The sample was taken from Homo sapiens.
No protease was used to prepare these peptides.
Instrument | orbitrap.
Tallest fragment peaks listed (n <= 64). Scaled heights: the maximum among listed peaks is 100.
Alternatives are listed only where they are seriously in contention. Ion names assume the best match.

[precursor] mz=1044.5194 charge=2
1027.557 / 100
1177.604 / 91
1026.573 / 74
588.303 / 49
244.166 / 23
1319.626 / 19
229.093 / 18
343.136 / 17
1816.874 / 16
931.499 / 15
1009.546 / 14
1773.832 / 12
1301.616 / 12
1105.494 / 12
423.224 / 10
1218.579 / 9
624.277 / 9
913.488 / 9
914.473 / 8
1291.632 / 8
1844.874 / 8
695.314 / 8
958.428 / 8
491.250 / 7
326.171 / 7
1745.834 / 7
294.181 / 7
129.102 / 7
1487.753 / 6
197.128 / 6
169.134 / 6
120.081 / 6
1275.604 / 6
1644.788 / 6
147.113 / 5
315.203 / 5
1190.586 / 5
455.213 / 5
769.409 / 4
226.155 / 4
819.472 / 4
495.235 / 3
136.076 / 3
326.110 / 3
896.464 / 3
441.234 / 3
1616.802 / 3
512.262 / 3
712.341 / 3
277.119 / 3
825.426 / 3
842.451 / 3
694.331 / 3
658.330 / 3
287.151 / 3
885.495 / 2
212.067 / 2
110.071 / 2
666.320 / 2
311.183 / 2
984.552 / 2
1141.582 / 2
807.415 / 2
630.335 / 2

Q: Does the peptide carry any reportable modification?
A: No, nothing to report.

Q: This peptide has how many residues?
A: The peptide is 18 residues long.

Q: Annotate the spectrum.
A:
- y2, 244.166
- b11, 1319.626
- a16, 1816.874
- b15, 1773.832
- b11-H2O, 1301.616
- b9, 1105.494
- b10, 1218.579
- a11, 1291.632
- b16, 1844.874
- b8, 958.428
- a15, 1745.834
- y1-H2O, 129.102
- F immonium, 120.081
- b14, 1644.788
- y1, 147.113
- y3, 315.203
- a10, 1190.586
- y7, 769.409
- y2-H2O, 226.155
- Y immonium, 136.076
- a14, 1616.802
- b6, 666.320
- b3, 311.183
- y11 2+, 630.335

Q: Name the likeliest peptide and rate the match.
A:
1. GPRPEEYEFLTPVEEAPK	almost certain

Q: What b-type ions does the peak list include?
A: b3, b6, b8, b9, b10, b11, b14, b15 and b16.

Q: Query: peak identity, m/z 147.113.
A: m/z 147.113 is due to y1, that is, the last residue (K), charge 1+.

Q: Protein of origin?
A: Rho GDP-dissociation inhibitor 2 (ARHGDIB, P52566), residues 147 to 164.

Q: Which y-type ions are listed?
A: y1, y2, y3, y7 and y11.